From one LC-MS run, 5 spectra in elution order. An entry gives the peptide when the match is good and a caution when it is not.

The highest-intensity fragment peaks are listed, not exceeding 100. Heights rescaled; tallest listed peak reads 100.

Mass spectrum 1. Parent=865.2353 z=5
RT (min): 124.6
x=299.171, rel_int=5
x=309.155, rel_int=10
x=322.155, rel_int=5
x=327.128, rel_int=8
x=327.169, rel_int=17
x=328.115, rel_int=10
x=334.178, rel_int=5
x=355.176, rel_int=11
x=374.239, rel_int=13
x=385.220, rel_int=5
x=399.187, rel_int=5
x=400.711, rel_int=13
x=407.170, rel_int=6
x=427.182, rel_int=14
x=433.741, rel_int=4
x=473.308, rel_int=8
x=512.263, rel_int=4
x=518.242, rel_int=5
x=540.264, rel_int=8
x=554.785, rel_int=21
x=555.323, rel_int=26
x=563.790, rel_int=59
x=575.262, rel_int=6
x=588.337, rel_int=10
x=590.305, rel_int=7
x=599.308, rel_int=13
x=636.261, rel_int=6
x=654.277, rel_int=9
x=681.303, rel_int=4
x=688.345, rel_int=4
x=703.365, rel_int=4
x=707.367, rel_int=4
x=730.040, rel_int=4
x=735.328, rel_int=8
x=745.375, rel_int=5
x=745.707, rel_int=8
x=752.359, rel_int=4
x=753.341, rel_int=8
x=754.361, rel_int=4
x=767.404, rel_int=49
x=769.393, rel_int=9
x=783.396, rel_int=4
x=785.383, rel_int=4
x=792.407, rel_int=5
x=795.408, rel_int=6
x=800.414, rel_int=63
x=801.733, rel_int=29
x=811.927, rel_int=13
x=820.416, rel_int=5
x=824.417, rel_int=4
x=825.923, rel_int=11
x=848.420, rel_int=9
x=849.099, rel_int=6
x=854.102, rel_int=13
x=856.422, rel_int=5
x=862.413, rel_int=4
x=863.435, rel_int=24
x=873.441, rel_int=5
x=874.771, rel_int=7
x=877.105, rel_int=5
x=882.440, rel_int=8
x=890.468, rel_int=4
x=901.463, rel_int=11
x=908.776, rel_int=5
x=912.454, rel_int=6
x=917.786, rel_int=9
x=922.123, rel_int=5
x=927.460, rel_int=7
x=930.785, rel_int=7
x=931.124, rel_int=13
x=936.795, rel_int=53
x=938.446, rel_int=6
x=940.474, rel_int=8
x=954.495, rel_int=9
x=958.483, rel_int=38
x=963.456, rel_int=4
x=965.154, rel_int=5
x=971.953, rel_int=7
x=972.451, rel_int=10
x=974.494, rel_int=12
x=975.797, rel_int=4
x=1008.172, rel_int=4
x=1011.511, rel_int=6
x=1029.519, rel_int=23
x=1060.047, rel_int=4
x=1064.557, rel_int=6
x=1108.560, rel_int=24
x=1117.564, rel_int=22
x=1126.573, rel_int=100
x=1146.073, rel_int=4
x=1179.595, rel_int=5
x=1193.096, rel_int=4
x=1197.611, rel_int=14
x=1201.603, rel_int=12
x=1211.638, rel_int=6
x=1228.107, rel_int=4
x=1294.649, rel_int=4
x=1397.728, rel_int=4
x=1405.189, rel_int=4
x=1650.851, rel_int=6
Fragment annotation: -
Interpretation: no reliable match

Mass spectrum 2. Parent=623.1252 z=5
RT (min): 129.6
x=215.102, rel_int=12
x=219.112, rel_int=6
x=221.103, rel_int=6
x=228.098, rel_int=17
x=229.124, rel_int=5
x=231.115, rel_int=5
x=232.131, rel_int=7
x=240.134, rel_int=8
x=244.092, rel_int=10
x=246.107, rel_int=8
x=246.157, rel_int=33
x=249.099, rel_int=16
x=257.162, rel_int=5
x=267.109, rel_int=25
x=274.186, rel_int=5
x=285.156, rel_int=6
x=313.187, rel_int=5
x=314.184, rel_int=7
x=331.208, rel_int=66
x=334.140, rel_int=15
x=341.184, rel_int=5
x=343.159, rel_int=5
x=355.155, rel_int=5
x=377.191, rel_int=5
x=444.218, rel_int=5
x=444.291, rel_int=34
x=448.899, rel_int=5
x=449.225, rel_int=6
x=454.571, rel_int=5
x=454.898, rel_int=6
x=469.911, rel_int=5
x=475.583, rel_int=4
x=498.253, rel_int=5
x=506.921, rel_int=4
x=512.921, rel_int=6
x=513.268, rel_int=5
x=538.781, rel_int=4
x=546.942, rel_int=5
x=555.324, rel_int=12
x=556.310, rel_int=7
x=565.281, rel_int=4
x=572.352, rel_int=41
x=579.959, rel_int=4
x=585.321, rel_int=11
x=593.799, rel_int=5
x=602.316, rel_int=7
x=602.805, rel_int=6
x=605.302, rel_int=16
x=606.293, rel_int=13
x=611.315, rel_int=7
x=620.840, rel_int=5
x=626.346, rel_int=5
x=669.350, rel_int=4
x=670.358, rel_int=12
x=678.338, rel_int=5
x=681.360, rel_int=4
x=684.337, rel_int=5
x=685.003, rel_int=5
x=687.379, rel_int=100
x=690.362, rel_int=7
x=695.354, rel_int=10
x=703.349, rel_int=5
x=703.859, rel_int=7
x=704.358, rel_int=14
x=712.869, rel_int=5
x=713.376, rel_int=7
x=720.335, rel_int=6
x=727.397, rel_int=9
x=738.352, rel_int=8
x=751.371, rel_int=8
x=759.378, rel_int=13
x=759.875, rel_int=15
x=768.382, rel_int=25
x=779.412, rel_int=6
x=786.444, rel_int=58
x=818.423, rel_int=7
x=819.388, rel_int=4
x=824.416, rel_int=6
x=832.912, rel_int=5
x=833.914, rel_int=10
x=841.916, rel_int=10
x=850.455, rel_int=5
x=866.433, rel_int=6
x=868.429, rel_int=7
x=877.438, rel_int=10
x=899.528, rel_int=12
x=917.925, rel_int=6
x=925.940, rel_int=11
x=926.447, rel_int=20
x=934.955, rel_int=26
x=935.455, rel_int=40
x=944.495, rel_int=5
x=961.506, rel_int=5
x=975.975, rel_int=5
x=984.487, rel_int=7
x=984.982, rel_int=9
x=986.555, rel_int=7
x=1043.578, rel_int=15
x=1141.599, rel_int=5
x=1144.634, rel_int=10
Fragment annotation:
y2	274.186
y3	331.208
y4	444.291
y5	572.352
y6	687.379
y7	786.444
y8	899.528
y9	986.555
y10	1043.578
y11	1144.634
b2	267.109
b6	738.352
b7	866.433
b10(2+)	611.315
b11(2+)	704.358
b11(3+)	469.911
b12(2+)	768.382
b13(2+)	841.916
b14(2+)	877.438
b15(2+)	934.955
b16(2+)	984.487
y2-17	257.162
y3-17	314.184
y5-17	555.324
y6-17	670.358
b2-18	249.099
b3-18	377.191
b5-18	605.302
b5-17	606.293
b6-18	720.335
b8-18	961.506
b9-17(2+)	538.781
b10-18(2+)	602.316
b10-17(2+)	602.805
b11-18(2+)	695.354
b12-18(2+)	759.378
b12-17(2+)	759.875
b13-18(2+)	832.912
b14-18(2+)	868.429
b15-18(2+)	925.940
b15-17(2+)	926.447
b16-17(2+)	975.975
internal DV	215.102
internal FA	219.112
internal TGS-18	228.098
internal DQ	244.092
internal TGS	246.107
internal FAD	334.140
internal VDQ	343.159
b15(2+)+i	935.455
b16(2+)+i	984.982
Interpretation: EHKDLN(deam)KLNQWQFADVTGSLVDQLGVR (fairly high)
Intensity explained: 72% | Bonds covered: 19 of 26 | Residues the ladder does not order: E1-H2, K3-N6, L8-Q10, V26-R27

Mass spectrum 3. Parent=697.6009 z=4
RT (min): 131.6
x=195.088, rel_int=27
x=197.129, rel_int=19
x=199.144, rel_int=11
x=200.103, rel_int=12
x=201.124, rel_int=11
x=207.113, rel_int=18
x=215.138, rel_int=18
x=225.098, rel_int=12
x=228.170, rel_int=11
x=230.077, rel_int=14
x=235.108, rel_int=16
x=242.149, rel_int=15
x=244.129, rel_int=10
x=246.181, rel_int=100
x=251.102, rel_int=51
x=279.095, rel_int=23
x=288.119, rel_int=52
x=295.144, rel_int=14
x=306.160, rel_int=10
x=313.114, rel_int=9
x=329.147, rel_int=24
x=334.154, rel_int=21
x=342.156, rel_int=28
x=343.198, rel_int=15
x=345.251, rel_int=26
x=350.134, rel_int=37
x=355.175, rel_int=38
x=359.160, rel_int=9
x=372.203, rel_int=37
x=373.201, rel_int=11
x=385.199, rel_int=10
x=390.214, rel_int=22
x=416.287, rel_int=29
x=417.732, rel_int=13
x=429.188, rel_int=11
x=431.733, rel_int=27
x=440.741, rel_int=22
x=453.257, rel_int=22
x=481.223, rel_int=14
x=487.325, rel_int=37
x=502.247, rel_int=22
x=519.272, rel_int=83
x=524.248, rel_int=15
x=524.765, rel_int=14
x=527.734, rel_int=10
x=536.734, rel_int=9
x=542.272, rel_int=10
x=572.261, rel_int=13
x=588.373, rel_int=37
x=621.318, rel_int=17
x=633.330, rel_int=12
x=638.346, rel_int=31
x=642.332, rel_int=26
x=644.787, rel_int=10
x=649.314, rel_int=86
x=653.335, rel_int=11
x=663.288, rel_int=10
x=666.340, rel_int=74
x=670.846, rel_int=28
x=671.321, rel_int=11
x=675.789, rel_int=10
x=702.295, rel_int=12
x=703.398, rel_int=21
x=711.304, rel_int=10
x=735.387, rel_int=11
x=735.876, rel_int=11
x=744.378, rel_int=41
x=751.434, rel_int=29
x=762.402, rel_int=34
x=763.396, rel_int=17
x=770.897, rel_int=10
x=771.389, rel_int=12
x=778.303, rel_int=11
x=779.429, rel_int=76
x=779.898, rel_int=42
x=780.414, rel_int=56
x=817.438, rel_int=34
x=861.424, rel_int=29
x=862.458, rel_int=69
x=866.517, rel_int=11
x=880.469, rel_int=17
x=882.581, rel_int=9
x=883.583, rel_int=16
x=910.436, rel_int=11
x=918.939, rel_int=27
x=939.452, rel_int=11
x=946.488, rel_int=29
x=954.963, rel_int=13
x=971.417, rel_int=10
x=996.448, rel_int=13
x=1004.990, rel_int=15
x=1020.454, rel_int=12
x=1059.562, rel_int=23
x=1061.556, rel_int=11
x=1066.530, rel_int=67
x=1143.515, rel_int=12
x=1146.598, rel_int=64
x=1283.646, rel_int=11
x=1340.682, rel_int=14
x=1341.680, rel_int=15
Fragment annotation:
y2	246.181
y3	345.251
y4	416.287
y5	487.325
y6	588.373
y7	703.398
y8	817.438
y9	946.488
y10	1059.562
y11	1146.598
y12	1283.646
y12(2+)	642.332
y13	1340.682
y13(2+)	670.846
y14(2+)	744.378
y15(2+)	779.898
y16(2+)	861.424
y17(2+)	918.939
y19(2+)	1004.990
b2	372.203
b3	519.272
b4	666.340
b5	779.429
b5(2+)	390.214
b6	880.469
b6(2+)	440.741
b8	1066.530
y2-18	228.170
y7-18(2+)	343.198
y12-18(2+)	633.330
y14-17(2+)	735.876
y15-18(2+)	770.897
y15-17(2+)	771.389
y17-17(2+)	910.436
b2-17	355.175
b3-17	502.247
b4-17	649.314
b5-17	762.402
b6-18	862.458
b6-18(2+)	431.733
b8-18(2+)	524.765
a4	638.346
a5	751.434
internal GH	195.088
internal LT-18	197.129
internal VV	199.144
internal SL	201.124
internal YA-28	207.113
internal LT	215.138
internal HS	225.098
internal ND	230.077
internal YA	235.108
internal AAV	242.149
internal TAA	244.129
internal DY-28	251.102
internal DY	279.095
internal TAD	288.119
internal FF	295.144
internal WF-28	306.160
internal WF	334.154
internal FGH	342.156
internal ADY	350.134
internal FGHS	429.188
internal WFF	481.223
y13+i	1341.680
Interpretation: (cam)-KWFFLTADYAFGHSLENDTAAVVK (low) or K(cam)WFFLTADYAFGHSLENDTAAVVK (very low)
The peaks do not settle the modification site.

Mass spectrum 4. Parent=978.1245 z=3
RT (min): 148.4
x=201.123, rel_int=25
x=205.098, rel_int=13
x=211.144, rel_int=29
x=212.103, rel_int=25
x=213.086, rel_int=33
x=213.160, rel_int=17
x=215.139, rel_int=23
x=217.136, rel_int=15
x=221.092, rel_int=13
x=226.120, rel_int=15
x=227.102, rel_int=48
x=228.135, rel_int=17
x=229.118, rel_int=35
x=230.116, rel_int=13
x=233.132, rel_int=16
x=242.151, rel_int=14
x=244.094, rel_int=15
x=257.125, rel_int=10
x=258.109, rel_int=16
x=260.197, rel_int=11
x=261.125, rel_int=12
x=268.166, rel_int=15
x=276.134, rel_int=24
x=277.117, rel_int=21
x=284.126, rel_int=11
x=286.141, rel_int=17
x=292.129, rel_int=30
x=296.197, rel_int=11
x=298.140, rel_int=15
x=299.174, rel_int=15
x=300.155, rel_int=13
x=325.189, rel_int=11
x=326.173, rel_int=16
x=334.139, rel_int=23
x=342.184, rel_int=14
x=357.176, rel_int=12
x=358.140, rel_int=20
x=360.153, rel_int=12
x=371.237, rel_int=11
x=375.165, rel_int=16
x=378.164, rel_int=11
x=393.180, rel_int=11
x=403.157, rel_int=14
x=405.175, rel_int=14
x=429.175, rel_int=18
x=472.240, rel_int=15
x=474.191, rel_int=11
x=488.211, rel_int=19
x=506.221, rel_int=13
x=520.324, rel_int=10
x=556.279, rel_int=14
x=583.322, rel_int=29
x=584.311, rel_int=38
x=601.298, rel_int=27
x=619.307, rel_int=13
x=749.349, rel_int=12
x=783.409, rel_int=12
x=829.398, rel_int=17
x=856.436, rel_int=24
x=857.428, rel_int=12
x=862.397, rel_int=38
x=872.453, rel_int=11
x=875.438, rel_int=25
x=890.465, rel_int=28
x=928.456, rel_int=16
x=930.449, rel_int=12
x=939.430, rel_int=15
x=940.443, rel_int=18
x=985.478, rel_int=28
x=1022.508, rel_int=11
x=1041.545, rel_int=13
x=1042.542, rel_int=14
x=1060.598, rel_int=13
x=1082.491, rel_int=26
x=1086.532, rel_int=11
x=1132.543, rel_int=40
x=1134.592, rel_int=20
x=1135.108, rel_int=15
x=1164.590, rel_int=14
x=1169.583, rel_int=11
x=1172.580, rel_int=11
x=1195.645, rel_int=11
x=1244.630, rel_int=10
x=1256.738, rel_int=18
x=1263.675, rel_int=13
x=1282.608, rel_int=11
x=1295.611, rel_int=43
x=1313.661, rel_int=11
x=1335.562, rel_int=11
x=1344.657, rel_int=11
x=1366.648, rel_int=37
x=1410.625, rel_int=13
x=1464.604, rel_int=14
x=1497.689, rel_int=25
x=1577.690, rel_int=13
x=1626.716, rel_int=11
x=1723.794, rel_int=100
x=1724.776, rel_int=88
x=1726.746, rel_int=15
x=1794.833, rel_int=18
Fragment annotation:
y2	260.197
y4	583.322
y6	856.436
y7	985.478
y8	1132.543
y9	1295.611
y10	1366.648
y11	1497.689
y11(2+)	749.349
y12	1626.716
y13	1723.794
y13(2+)	862.397
y14	1794.833
b3	276.134
b4	405.175
b5	506.221
b6	619.307
b5-18	488.211
b6-18	601.298
internal EAG	258.109
internal AGY	292.129
internal APE	298.140
internal VEA	300.155
internal GFE	334.139
internal VEAG	357.176
internal FET-18	360.153
internal FET	378.164
Interpretation: AGFETLVEAGYAPEMAYFEC(cam)LH(cam)ELK (medium)

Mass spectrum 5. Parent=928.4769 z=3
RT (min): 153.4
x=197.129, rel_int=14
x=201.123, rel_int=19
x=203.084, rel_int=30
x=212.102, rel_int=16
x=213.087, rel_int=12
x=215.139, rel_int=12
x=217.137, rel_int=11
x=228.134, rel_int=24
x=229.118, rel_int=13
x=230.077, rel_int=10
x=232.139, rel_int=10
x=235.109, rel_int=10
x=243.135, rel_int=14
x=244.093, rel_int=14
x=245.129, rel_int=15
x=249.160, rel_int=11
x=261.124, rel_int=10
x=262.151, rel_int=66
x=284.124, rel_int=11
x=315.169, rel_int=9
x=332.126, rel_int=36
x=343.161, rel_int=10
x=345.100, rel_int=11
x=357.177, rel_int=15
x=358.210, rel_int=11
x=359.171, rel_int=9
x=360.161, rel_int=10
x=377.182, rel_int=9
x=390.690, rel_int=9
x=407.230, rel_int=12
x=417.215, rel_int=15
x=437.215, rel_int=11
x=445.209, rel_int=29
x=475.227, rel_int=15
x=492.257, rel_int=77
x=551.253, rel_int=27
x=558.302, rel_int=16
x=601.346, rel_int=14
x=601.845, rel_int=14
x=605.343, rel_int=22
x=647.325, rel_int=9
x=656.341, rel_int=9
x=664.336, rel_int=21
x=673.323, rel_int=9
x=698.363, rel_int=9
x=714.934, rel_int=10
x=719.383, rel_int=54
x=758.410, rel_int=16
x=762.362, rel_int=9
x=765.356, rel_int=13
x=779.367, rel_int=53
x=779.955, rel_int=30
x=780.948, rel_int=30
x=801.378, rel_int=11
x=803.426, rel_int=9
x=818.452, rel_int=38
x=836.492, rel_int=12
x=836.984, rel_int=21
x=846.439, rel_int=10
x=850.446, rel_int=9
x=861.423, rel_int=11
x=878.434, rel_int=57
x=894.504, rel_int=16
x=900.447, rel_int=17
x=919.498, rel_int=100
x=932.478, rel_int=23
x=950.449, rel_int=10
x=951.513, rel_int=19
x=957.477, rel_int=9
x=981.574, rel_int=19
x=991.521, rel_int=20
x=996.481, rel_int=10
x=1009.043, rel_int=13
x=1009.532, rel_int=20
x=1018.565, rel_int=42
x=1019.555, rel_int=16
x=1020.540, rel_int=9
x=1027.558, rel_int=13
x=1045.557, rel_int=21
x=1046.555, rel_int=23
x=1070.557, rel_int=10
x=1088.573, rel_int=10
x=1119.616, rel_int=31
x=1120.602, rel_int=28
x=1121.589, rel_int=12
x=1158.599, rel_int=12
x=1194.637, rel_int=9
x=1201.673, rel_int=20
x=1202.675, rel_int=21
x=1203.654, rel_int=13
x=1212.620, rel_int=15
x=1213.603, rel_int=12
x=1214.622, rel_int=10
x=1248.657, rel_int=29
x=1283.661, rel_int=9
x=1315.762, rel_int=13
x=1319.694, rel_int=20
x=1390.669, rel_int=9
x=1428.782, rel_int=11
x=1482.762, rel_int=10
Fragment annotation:
y2	232.139
y4	492.257
y5	605.343
y6	719.383
y7	818.452
y8	919.498
y9	1018.565
y10	1119.616
y11	1248.657
y12	1319.694
y13	1482.762
y18(2+)	991.521
b2	203.084
b3	332.126
b4	445.209
b5	558.302
b6	673.323
b7	801.378
b8	900.447
b9	957.477
b10	1070.557
y4-17	475.227
y19-18(2+)	1046.555
a4	417.215
internal DQV	343.161
internal LDQ	357.177
Interpretation: AMELLDQVGLTEYAETVTVNLPYGR as its M+1 isotope (fairly high)
Intensity explained: 38% | Bonds covered: 20 of 24 | Residues the ladder does not order: A1-M2, T11-E12, P22-Y23, G24-R25

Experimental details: Origin (species): Cupriavidus metallidurans CH34. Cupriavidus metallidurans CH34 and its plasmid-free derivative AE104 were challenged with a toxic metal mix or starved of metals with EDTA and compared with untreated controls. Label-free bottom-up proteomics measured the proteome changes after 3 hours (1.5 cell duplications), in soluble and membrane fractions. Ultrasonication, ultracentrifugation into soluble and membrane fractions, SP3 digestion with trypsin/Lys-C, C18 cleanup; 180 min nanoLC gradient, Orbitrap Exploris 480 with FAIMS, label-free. Sample conditions: medium: Tris-buffered mineral salt medium with sodium gluconate. The proteins underwent trypsin digestion. These are HCD spectra acquired on Orbitrap Exploris 480.